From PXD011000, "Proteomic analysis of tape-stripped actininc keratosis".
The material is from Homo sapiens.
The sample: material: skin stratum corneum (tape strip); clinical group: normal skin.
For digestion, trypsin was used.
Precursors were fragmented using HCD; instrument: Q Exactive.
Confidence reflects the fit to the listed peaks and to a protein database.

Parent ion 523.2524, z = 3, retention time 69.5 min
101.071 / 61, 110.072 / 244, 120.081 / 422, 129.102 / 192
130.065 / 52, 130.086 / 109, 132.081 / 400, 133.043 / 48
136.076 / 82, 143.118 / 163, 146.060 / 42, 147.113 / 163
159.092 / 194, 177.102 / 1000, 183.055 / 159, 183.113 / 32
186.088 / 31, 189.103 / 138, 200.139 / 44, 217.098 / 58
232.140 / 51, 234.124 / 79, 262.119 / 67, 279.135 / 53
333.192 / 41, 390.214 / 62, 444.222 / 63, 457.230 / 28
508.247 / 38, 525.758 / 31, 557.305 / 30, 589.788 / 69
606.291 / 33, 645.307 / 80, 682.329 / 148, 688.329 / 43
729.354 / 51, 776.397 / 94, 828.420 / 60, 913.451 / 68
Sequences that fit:
  (+57.02)-FGQGAHHGLSEGWK - 85%
Mods: carbamidomethylation on the N-terminus
Elemental formula: C70H98N22O20
Calculated mass: 1566.7328 Da
Bond coverage: 10 of 13
Source protein: Suprabasin (SBSN, Q6UWP8)
Position in protein: 206-219
Organism: Homo sapiens
Neutral mass: 1566.735 Da
Ion assignments: 101.07 (immonium Q) | 110.07 (immonium H) | 120.08 (immonium F) | 129.10 (y1-18) | 130.09 (y1-17) | 147.11 (y1) | 159.09 (immonium W) | 177.10 (a1) | 186.09 (int(GQ)) | 234.12 (a2) | 262.12 (b2) | 333.19 (y2) | 390.21 (y3) | 457.23 (y8^2) | 525.76 (y9^2) | 589.79 (y11^2) | 606.29 (y5) | 645.31 (y12-17^2) | 682.33 (y13^2) | 776.40 (y7) | 913.45 (y8)